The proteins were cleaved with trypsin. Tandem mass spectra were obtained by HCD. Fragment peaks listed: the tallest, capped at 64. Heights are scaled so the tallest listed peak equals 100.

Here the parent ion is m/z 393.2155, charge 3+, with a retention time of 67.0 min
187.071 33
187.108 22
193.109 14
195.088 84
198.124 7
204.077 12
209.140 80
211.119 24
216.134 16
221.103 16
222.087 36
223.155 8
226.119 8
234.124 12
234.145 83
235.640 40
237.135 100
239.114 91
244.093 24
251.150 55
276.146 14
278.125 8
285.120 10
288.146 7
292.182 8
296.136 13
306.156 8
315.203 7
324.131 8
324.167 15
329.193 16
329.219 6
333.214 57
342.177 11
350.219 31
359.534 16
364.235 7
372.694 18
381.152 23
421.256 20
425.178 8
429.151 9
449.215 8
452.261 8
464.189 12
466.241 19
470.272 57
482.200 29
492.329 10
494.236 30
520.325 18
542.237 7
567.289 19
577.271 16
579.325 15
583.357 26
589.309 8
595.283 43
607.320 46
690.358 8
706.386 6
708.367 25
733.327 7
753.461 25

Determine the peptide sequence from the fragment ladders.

The precursor ion (m/z 393.2155, charge 3+) has a neutral mass of 1176.625 Da.

y series, C-terminal end first, starting from the mass of water plus a proton (19.018):
y2 234.145: +215.127 = a gap, perhaps K + S
y3 333.214: +99.069 = V
y4 470.272: +137.058 = H
y5 583.357: +113.085 = L/I
y7 753.461: +170.104 = a gap, perhaps A + V, or G + L/I
Gap from the last y ion to MH+: 424.17 = a gap, not read here

b series, reading in from the N-terminus, initial value a proton (1.007):
b2 239.114: +238.107 = a gap, perhaps H + T
b3 296.136: +57.022 = G
b4 425.178: +129.042 = E
b5 482.200: +57.022 = G
b6 595.283: +113.083 = L/I
b7 708.367: +113.084 = L/I

These steps get as far as (238.107 Da)GEGLLHV(215.127 Da), leaving the gaps open. Each L may be isoleucine.

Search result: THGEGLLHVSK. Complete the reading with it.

238.107 Da is TH, whose residues add up to 238.107.
215.127 Da is SK, whose residues add up to 215.127.
The peptide's calculated mass is 1176.625 Da.

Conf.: 0.99
Peak assignments: 187.071 (GE internal); 187.108 (VS internal); 195.088 (HG internal); 209.140 (HV-CO internal); 211.119 (a2); 216.134 (y2-H2O); 221.103 (b2-H2O); 223.155 (LH-CO internal); 234.145 (y2); 235.640 (y4(2+)); 237.135 (HV internal); 239.114 (b2); 244.093 (GEG internal); 251.150 (LH internal); 278.125 (b3-H2O); 292.182 (y5(2+)); 296.136 (b3); 306.156 (HVS-H2O internal); 315.203 (y3-H2O); 324.131 (HGE internal); 324.167 (HVS internal); 333.214 (y3); 350.219 (LHV internal); 359.534 (y10(3+)); 364.235 (LLH internal); 381.152 (HGEG internal); 421.256 (GLLH internal); 425.178 (b4); 452.261 (y4-H2O); 464.189 (b5-H2O); 470.272 (y4); 482.200 (b5); 567.289 (a6); 577.271 (b6-H2O); 583.357 (y5); 595.283 (b6); 690.358 (b7-H2O); 708.367 (b7); 753.461 (y7)